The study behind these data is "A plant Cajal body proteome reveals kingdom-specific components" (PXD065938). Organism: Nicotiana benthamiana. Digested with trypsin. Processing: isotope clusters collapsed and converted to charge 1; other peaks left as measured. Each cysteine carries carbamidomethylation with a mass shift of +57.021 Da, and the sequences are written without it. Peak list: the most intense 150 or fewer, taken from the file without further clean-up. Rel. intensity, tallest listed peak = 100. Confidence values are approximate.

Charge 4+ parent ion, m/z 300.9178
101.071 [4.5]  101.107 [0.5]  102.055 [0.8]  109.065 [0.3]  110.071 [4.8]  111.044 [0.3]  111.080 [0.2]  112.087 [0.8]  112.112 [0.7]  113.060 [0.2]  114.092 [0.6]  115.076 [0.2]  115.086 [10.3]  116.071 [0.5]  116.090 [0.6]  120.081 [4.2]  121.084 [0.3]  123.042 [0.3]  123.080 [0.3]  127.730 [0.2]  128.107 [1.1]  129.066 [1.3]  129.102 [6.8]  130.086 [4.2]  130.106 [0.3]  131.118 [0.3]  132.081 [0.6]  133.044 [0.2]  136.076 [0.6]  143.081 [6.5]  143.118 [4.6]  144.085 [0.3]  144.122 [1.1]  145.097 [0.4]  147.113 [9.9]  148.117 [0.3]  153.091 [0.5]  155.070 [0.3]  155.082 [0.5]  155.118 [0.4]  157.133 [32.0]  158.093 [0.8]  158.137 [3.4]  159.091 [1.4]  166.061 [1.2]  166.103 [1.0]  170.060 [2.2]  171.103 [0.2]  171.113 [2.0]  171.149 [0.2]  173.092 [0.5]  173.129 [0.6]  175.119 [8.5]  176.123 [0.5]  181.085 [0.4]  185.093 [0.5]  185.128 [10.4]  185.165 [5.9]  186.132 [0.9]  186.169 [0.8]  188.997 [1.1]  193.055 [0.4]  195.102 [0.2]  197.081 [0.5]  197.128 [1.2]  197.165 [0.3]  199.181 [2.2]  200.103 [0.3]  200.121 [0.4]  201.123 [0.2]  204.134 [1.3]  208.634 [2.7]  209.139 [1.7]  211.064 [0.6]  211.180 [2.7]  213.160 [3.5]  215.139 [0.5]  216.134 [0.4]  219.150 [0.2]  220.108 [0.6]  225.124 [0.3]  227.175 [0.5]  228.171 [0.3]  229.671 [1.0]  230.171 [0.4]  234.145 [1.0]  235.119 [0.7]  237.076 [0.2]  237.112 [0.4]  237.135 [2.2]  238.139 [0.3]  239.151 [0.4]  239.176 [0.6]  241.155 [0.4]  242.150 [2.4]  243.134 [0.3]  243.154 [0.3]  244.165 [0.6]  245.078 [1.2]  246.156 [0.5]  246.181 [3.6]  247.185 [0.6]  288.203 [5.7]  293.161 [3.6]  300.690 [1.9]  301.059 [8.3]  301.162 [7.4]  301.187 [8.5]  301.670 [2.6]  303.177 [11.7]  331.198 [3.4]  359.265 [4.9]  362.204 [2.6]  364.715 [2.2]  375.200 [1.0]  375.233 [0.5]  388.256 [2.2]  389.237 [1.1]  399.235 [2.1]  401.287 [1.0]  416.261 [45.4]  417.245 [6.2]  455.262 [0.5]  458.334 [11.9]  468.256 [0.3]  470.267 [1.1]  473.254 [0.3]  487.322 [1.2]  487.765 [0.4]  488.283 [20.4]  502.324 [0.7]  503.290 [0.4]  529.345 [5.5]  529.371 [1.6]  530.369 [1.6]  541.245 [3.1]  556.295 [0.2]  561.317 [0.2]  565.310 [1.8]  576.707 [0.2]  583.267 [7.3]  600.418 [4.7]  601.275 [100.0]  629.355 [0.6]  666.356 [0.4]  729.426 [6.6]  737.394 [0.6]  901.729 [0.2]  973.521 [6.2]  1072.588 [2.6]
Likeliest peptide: GAVHVATPHPSK
Posterior probability: 0.90
Other possibilities: n/a
Molecular formula: C53H85N17O15
Calculated mass: 1199.6411 Da
Error: +0.8 ppm
Intensity explained: 10%
Bond coverage: 9 of 11
Stretches of unproven order: G1-A2, H4-V5
Fragment ions:
* 101.071 = a2
* 101.107 = immonium K
* 110.071 = immonium H
* 129.066 = b2
* 129.102 = y1-18
* 130.086 = y1-17
* 130.106 = y1-18 13C
* 147.113 = y1
* 148.117 = y1 13C
* 166.103 = y3^2
* 216.134 = y2-18
* 234.145 = y2
* 331.198 = y3
* 468.256 = y4
* 565.310 = y5
* 666.356 = y6
* 737.394 = y7
* 973.521 = y9
* 1072.588 = y10